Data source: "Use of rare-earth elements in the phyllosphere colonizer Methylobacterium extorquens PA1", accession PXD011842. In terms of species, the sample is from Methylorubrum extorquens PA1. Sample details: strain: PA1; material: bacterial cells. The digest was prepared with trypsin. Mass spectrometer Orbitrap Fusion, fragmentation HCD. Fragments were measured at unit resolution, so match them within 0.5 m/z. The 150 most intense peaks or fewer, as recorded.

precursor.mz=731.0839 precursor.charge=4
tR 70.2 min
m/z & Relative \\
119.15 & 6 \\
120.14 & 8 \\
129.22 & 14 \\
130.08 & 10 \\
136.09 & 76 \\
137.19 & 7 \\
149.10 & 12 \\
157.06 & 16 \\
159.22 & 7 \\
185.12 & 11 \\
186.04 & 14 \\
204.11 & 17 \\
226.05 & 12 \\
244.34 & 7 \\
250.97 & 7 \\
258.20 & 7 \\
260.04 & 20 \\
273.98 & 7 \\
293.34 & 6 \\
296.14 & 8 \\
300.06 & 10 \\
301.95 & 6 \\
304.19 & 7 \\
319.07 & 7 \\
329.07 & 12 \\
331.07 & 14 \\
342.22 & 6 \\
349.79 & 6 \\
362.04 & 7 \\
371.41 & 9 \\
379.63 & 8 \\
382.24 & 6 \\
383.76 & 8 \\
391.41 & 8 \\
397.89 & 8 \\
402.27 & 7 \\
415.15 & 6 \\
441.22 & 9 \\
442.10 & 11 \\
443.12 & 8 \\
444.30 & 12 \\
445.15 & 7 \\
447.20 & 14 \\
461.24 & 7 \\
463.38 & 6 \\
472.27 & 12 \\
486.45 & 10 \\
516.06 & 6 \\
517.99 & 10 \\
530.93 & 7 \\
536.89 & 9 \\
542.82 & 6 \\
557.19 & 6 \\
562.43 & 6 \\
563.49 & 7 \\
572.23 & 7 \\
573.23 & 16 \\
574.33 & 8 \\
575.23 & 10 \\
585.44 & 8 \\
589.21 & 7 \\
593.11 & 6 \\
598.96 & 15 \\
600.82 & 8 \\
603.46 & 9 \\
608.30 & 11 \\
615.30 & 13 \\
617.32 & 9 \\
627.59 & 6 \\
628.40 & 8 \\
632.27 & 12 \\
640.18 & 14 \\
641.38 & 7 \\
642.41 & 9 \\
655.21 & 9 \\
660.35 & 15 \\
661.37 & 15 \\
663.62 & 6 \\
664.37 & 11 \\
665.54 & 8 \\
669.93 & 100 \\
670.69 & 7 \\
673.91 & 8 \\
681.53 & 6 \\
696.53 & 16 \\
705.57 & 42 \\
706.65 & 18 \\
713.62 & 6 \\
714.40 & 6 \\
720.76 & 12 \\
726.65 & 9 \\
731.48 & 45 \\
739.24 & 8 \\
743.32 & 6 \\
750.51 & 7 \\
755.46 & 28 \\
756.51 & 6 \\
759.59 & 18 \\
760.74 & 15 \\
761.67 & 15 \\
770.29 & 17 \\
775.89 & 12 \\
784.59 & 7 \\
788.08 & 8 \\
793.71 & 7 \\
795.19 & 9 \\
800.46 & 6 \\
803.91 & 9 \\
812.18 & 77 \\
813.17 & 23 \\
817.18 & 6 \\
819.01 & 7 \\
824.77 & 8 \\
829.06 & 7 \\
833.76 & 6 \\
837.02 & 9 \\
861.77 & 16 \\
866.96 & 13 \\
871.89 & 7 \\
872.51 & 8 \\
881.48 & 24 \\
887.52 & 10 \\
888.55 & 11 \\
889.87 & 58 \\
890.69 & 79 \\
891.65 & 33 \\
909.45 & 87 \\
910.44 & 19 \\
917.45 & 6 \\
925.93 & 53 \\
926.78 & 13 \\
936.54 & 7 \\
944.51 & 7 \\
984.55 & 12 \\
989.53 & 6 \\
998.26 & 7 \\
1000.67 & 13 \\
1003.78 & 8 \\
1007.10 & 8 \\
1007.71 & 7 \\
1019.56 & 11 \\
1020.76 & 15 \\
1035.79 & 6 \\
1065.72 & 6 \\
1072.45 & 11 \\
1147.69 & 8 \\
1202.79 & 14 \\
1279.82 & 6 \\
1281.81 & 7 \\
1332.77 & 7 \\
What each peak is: no ion series assigned
Sequence: unidentified